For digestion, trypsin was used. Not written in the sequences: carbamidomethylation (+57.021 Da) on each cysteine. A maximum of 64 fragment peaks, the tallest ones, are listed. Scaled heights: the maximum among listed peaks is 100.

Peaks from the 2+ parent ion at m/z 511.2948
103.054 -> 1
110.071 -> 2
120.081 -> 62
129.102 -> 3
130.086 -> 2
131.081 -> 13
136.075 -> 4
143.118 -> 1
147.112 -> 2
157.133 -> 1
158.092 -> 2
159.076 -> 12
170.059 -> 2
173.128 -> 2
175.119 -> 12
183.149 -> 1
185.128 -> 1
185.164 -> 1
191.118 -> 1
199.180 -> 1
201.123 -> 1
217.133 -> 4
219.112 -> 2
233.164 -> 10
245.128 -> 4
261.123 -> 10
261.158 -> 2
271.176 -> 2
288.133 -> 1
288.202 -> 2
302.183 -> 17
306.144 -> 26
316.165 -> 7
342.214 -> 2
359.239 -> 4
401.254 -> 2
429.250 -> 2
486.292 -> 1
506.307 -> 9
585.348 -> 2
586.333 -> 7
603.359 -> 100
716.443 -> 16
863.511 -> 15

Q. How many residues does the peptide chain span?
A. Its length is 9 residues.

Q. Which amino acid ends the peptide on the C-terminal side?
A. Arginine [R].

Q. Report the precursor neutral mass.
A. It comes to 1020.575 Da, via (m/z − 1.00728) × 2.

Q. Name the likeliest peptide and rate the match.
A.
1. SAFLPFALR | very high

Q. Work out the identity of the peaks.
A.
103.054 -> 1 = ?
110.071 -> 2 = ?
120.081 -> 62 = immonium F
129.102 -> 3 = ?
130.086 -> 2 = ?
131.081 -> 13 = a2
136.075 -> 4 = ?
143.118 -> 1 = ?
147.112 -> 2 = ?
157.133 -> 1 = internal-AL-CO
158.092 -> 2 = y1-NH3
159.076 -> 12 = b2
170.059 -> 2 = ?
173.128 -> 2 = ?
175.119 -> 12 = y1
183.149 -> 1 = ?
185.128 -> 1 = internal-AL
185.164 -> 1 = ?
191.118 -> 1 = internal-AF-CO
199.180 -> 1 = ?
201.123 -> 1 = ?
217.133 -> 4 = internal-PF-CO
219.112 -> 2 = internal-AF
233.164 -> 10 = internal-FL-CO
245.128 -> 4 = internal-PF
261.123 -> 10 = ?
261.158 -> 2 = internal-FL
271.176 -> 2 = y2-NH3
288.133 -> 1 = b3-H2O
288.202 -> 2 = y2
302.183 -> 17 = y5²⁺
306.144 -> 26 = b3
316.165 -> 7 = internal-PFA
342.214 -> 2 = y3-NH3
359.239 -> 4 = y3
401.254 -> 2 = ?
429.250 -> 2 = internal-AFLP
486.292 -> 1 = ?
506.307 -> 9 = y4
585.348 -> 2 = ?
586.333 -> 7 = y5-NH3
603.359 -> 100 = y5
716.443 -> 16 = y6
863.511 -> 15 = y7

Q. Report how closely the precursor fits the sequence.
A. From the calculated m/z, 511.2951, an error of -0.6 ppm follows.

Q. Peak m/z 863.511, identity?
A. The peak at m/z 863.511 belongs to y7, i.e. the last 7 residues (FLPFALR), charge 1+.